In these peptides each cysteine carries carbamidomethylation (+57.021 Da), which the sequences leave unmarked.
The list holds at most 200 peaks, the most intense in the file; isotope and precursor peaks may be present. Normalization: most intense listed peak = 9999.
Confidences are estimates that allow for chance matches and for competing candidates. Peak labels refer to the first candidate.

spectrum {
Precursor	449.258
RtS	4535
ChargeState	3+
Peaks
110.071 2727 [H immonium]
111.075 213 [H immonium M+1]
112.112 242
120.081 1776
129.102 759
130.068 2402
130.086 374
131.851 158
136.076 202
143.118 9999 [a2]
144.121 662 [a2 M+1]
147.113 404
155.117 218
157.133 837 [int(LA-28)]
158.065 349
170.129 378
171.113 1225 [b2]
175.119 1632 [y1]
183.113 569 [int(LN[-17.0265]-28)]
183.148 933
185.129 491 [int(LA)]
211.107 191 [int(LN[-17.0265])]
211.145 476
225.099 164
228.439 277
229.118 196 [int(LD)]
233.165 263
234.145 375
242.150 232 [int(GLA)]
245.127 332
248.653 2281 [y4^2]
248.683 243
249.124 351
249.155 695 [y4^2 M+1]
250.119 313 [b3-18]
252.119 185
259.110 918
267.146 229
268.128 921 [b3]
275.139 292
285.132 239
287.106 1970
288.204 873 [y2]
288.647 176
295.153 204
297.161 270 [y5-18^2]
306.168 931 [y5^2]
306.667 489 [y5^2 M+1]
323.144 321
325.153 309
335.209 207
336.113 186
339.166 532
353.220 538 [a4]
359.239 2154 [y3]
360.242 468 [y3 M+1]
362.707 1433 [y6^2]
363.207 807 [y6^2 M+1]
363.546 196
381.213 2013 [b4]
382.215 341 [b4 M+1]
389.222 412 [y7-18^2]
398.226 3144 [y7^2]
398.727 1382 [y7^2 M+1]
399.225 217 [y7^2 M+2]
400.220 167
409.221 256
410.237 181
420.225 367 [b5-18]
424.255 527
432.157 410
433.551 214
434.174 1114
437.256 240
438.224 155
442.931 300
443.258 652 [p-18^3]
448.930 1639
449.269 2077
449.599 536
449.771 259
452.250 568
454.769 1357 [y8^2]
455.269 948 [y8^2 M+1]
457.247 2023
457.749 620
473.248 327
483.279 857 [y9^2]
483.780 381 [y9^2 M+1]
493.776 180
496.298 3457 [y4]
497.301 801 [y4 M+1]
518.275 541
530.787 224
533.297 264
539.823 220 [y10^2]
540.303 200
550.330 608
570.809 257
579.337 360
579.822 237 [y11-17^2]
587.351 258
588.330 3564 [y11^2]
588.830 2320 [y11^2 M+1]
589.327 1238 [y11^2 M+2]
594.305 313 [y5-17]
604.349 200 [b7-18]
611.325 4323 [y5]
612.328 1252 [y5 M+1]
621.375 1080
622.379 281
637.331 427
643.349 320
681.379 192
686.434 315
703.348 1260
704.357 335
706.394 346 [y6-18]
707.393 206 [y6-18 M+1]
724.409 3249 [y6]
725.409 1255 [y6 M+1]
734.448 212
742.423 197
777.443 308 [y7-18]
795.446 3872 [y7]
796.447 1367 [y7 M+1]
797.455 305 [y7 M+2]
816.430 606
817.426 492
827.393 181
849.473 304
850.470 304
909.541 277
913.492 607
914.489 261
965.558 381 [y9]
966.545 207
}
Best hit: GLN[-17.0265]LGLALDHALR [90%]
Mods: ammonia loss on N3; Formula: C60H100N18O17; Cleavages seen: 11 of 12; Observed mass: 1344.752 Da

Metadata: The sample was sourced from Rattus norvegicus. Decellularized scaffolds trypsin-digested; peptides separated on EASY-nLC 1000 nano-UHPLC, NSI ionization, analysed label-free (4D) on Orbitrap Exploris 480. Peptides were generated by digestion with trypsin. The experiment used HCD for fragmentation.